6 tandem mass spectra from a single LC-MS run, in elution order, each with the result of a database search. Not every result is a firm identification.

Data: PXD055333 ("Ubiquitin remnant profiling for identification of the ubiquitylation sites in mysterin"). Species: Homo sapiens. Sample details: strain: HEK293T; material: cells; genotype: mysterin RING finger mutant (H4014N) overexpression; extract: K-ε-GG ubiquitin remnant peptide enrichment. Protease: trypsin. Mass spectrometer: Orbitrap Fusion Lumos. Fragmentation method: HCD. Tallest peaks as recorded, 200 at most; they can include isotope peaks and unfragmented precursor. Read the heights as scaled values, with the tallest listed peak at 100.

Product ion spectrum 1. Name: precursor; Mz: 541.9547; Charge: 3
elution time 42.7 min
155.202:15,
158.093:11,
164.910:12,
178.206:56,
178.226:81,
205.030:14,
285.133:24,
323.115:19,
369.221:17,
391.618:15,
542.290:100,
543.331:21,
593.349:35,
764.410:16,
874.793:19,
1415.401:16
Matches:
* HFYVAK(+114.04)GNPIHAR - highly likely
Modified residues: a diglycine remnant of ubiquitin on K6
Bonds covered: 3 of 12
Source protein: 3'-5' exoribonuclease HELZ2 (HELZ2, Q9BYK8)
Organism: Homo sapiens
Explained peaks: 158.093 = y1-NH3 | 285.133 = b2 | 593.349 = y5 | 764.410 = y7

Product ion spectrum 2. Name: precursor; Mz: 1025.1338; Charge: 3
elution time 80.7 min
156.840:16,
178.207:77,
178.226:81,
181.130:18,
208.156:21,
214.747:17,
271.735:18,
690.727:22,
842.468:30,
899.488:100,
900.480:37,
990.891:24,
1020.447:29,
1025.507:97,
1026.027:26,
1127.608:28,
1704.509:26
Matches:
* M(+15.99)GIGLGSENAAGPC(+57.02)NWDEADIGPWAK(+114.04)AR - about even
Explained peaks: 842.468 = y6 | 899.488 = y7 | 1020.447 = y17-NH3^2+ | 1127.608 = y9

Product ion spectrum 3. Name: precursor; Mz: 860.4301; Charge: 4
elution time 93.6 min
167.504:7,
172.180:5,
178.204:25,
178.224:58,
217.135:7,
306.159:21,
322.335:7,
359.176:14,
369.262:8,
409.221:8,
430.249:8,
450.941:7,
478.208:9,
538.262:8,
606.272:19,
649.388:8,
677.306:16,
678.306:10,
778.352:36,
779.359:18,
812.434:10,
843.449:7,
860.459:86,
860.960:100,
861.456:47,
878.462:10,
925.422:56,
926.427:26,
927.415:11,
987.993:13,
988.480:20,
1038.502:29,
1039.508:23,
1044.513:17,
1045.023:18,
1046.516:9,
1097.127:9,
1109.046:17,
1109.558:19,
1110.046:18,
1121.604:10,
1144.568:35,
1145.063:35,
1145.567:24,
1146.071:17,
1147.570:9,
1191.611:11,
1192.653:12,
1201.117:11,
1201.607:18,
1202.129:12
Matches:
* LMNVIEK(+114.04)ERVPYTDDGLEAIIFTAQGDMR - highly likely
Modified residues: a diglycine remnant of ubiquitin on K7
Bonds covered: 12 of 28
Source protein: Replication factor C subunit 2 (RFC2, P35250)
Organism: Homo sapiens
Explained peaks: 217.135 = a2 | 306.159 = y2 | 359.176 = b3 | 478.208 = y4 | 606.272 = y5 | 677.306 = y6 | 678.306 = y6 isotope | 778.352 = y7 | 779.359 = y7 isotope | 925.422 = y8 | 926.427 = y8 isotope | 987.993 = b16^2+ | 1038.502 = y9 | 1039.508 = y9 isotope | 1044.513 = b17^2+ | 1045.023 = b17^2+ isotope | 1109.046 = b18^2+ | 1144.568 = b19^2+ | 1145.063 = b19^2+ isotope | 1145.567 = b19^2+ 2nd isotope | 1146.071 = b19^2+ 3rd isotope | 1201.117 = b20^2+

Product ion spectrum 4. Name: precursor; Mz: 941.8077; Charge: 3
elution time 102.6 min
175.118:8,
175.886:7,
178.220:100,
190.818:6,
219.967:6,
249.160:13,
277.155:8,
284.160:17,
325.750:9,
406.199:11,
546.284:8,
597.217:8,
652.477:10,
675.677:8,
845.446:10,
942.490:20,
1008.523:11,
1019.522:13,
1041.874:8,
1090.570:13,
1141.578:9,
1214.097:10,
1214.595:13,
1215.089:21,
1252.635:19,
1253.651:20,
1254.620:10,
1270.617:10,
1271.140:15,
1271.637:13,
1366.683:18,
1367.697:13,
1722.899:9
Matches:
* IYEIYSDFALK(+114.04)NPFYSLEMPIR - highly likely
Modified residues: a diglycine remnant of ubiquitin on K11
Bonds covered: 7 of 21
Source protein: Trafficking protein particle complex subunit 4 (TRAPPC4, Q9Y296)
Organism: Homo sapiens
Explained peaks: 175.118 = y1 | 249.160 = a2 | 277.155 = b2 | 406.199 = b3 | 845.446 = y7 | 1008.523 = y8 | 1019.522 = y16-NH3^2+ | 1252.635 = y10 | 1366.683 = y11 | 1367.697 = y11 isotope

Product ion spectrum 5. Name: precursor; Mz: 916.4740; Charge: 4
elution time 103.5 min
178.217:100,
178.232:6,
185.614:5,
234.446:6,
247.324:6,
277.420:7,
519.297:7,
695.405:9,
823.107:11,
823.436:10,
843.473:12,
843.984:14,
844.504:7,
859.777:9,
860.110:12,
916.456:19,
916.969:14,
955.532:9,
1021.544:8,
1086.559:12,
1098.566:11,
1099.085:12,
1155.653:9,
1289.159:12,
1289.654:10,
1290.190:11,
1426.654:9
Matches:
* LPQGSLVPYMPNAVEQASEAVYKLAESGSSLGK(+114.04)K - less likely
* LPQGSLVPYMPNAVEQASEAVYK(+114.04)LAESGSSLGKK - less likely
Explained peaks for the leading candidate: 695.405 = b7 | 859.777 = y24^3+ | 860.110 = y24^3+ isotope | 955.532 = b9 | 1086.559 = b10 | 1098.566 = y20^2+ | 1289.159 = y24^2+ | 1289.654 = y24^2+ isotope

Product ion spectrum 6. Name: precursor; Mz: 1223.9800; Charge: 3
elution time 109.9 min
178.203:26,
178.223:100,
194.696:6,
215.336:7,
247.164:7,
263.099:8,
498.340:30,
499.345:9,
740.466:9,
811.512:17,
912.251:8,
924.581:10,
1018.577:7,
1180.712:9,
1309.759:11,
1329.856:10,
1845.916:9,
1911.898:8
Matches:
* SEDPLFVLEHSLPIDTQYYLEQQLAK(+114.04)PLLR - about even
Explained peaks: 498.340 = y4 | 499.345 = y4 isotope | 740.466 = y5 | 811.512 = y6 | 924.581 = y7 | 1180.712 = y9 | 1309.759 = y10